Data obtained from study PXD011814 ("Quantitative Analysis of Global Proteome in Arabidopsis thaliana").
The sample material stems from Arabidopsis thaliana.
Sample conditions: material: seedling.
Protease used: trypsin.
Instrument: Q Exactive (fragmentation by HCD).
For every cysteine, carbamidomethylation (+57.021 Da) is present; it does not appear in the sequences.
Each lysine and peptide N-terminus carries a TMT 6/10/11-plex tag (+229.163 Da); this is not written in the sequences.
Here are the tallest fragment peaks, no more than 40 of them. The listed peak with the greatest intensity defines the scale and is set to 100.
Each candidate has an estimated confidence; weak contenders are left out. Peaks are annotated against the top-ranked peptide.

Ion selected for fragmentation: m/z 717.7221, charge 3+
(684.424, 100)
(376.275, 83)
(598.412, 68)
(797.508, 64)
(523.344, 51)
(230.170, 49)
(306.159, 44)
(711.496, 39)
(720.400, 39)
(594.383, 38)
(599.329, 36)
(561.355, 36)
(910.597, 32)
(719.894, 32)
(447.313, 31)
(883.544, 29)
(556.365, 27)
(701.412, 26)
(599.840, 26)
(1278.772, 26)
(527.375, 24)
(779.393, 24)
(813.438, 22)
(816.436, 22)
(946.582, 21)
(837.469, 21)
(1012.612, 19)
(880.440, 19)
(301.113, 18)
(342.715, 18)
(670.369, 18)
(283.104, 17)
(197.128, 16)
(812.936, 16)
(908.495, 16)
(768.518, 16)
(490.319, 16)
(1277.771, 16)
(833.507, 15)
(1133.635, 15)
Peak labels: 376.275 (y1 +K), 447.313 (y2 +A), 561.355 (y3 +N), 880.440 (y6 +DGM[Oxidation]), 556.365 (b3 +VLN), 684.424 (b4 +Q), 797.508 (b5 +L), 910.597 (b6 +L), 701.412 (y5-CH4SO), 816.436 (y6-CH4SO), 230.170 (tag ion)
Proposed peptide: VLNQLLTEMDGM[Oxidation]NAK
ID confidence: probable
Modifications: oxidation on M12
Monoisotopic mass: 2150.1481 Da
Intensity explained: 39%
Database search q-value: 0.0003
Neutral mass: 2150.144 Da